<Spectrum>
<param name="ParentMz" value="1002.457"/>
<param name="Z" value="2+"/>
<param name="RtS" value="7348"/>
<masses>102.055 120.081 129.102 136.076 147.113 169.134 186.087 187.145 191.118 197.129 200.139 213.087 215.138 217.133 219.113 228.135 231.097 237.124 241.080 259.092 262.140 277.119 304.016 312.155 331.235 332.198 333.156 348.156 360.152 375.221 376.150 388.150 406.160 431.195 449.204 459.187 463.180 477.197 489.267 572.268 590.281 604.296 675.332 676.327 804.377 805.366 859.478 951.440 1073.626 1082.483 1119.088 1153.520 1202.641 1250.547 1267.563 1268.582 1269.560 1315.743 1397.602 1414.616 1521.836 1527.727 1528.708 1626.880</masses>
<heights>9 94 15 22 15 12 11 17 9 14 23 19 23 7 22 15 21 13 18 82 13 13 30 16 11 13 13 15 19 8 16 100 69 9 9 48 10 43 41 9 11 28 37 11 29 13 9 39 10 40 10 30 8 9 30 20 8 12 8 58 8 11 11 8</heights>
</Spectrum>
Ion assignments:
- y1, 147.113
- y2, 262.140
- y3, 375.221
- y4, 489.267
- y5, 604.296
- y6, 675.332
- y7, 804.377
- y8, 951.440
- y9, 1082.483
- y10, 1153.520
- y11, 1267.563
- y12, 1414.616
- y13, 1527.727
- b2, 259.092
- b3, 406.160
- b4, 477.197
- b5, 590.281
- y1-18, 129.102
- y11-17, 1250.547
- y12-17, 1397.602
- b2-18, 241.080
- b3-18, 388.150
- b4-18, 459.187
- b5-18, 572.268
- a1, 102.055
- a2, 231.097
- a4, 449.204
- internal NA, 186.087
- internal FA-28, 191.118
- internal NL-28, 200.139
- internal FA, 219.113
- internal NL, 228.135
- internal EF, 277.119
- internal FAI, 332.198
- internal FNA, 333.156
- internal EFA, 348.156
- internal FEAD, 463.180
- immonium F, 120.081
Ranked matches:
#1 EEFAIFNAMFEADNLDK	secure, 99%
Modifications: none | Molecular formula: C90H130N20O30S | Backbone bonds with an ion: 15 of 16 | Precursor neutral mass: 2002.899 Da | Residues whose order the peaks leave open: none

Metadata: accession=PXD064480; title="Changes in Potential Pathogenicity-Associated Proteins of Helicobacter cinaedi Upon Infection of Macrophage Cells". Sample from Helicobacter cinaedi CCUG 18818 = ATCC BAA-847. Sample details: strain: ATCC BAA-847. Digest: trypsin. These spectra were measured on Q Exactive HF.